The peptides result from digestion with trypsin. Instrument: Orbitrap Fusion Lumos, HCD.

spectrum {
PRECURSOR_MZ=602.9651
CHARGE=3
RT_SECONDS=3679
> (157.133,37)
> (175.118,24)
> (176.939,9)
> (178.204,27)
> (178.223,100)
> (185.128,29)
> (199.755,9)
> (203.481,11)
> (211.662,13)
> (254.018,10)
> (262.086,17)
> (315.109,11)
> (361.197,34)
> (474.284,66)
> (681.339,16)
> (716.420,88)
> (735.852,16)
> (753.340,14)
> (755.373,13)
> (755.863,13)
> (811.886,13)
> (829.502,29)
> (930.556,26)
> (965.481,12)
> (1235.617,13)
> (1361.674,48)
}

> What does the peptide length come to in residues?
The peptide is 14 residues long.

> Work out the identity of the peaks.
175.118: y1 +R | 361.197: y2 +W | 474.284: y3 +I | 716.420: y4 +K[GG] | 829.502: y5 +L | 930.556: y6 +T | 1361.674: y10 | 681.339: y10^2 | 811.886: y12^2 +TC[Carbamidomethyl] | 185.128: b2 +IA | 157.133: a2 | 262.086: internal TC[Carbamidomethyl]

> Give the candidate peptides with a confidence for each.
IATC[Carbamidomethyl]SDDNTLK[GG]IWR 0.99